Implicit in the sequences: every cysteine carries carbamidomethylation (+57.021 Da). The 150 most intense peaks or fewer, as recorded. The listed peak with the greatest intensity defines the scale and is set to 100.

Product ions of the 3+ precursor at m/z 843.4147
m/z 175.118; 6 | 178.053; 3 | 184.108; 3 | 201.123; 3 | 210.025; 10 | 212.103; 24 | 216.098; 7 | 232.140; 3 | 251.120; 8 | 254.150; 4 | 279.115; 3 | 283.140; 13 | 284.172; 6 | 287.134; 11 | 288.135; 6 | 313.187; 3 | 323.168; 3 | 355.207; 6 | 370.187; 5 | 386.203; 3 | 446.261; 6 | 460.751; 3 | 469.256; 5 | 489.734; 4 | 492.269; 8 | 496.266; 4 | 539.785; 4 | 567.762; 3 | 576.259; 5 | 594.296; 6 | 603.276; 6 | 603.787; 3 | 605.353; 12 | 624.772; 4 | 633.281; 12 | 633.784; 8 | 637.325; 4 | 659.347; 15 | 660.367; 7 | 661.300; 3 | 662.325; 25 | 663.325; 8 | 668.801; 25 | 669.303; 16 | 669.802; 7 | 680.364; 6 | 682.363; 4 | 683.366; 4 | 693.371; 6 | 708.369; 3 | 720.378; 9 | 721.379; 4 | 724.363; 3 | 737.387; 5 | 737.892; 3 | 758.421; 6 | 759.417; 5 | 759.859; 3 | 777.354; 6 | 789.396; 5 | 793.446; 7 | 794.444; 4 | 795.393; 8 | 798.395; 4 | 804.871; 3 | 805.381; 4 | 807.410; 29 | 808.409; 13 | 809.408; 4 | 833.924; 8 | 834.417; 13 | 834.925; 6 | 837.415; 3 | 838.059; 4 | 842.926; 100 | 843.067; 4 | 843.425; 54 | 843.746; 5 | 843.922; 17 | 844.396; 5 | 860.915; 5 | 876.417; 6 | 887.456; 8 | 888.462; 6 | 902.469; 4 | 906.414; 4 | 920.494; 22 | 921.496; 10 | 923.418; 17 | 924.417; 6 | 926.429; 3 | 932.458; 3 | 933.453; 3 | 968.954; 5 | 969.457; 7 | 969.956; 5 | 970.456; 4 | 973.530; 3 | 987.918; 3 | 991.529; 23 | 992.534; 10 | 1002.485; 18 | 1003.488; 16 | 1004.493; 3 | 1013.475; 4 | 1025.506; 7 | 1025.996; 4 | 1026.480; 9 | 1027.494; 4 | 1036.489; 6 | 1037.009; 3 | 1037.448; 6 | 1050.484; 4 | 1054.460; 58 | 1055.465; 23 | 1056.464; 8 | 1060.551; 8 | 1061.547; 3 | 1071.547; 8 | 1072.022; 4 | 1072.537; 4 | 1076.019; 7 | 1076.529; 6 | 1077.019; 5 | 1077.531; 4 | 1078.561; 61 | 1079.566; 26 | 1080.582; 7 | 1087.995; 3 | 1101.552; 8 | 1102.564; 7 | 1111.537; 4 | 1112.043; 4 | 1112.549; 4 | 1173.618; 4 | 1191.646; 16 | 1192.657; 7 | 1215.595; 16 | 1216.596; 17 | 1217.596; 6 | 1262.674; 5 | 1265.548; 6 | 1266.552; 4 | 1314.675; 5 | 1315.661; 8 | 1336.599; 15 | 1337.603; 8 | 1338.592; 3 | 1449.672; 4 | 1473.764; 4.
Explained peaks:
m/z 184.11: internal PN-CO
m/z 201.12: internal LS
m/z 212.10: internal PN
m/z 216.10: b2
m/z 283.14: internal PNA
m/z 284.17: y2
m/z 287.13: b3
m/z 355.21: y3
m/z 386.20: b4
m/z 460.75: y8++
m/z 492.27: y4
m/z 496.27: y9++
m/z 539.79: y10++
m/z 576.26: b11++
m/z 594.30: b6
m/z 605.35: y5
m/z 624.77: b12-NH3++
m/z 633.28: b12++
m/z 633.78: b12++ iso1
m/z 668.80: b13++
m/z 669.30: b13++ iso1
m/z 669.80: b13++ iso2
m/z 693.37: b7
m/z 720.38: y6
m/z 721.38: y6 iso1
m/z 737.39: y14++
m/z 737.89: y14++ iso1
m/z 759.86: b15-H2O++
m/z 789.40: y7-H2O
m/z 807.41: y7
m/z 808.41: y7 iso1
m/z 809.41: y7 iso2
m/z 837.42: parent-NH3+++
m/z 860.92: b17++
m/z 920.49: y8
m/z 921.50: y8 iso1
m/z 923.42: b9
m/z 924.42: b9 iso1
m/z 973.53: y9-H2O
m/z 991.53: y9
m/z 992.53: y9 iso1
m/z 1054.46: b10
m/z 1055.47: b10 iso1
m/z 1056.46: b10 iso2
m/z 1060.55: y10-H2O
m/z 1061.55: y10-H2O iso1
m/z 1078.56: y10
m/z 1079.57: y10 iso1
m/z 1191.65: y11
m/z 1192.66: y11 iso1
m/z 1262.67: y12
m/z 1265.55: b12
m/z 1266.55: b12 iso1
m/z 1336.60: b13
m/z 1337.60: b13 iso1
m/z 1449.67: b14
m/z 1473.76: y14
Potential peptides:
1. TNAVAHVDDMPNALSALSDLHAHK picked at isotope +1	probable
Mods: none
Molecular formula: C107H171N33O36S
Calculated monoisotopic mass: 2526.2285 Da
Share of listed intensity explained: 47%
Backbone bonds with an ion: 19 of 23
Protein: Hemoglobin subunit alpha (HBA1, P69905)
Taxon: Homo sapiens

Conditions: This sample is of Homo sapiens origin. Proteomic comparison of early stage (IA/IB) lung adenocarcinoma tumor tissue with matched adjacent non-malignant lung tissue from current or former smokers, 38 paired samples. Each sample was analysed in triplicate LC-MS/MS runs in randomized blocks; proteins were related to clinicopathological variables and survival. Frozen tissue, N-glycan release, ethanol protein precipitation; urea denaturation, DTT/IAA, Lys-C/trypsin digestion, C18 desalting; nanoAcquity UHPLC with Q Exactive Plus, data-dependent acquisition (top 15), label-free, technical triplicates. Sample conditions: material: lung tissue; clinical group: adjacent non-malignant lung tissue; method: nanoLC-MS/MS, Q Exactive Plus, data-dependent, label-free. For these spectra the fragmentation method was HCD.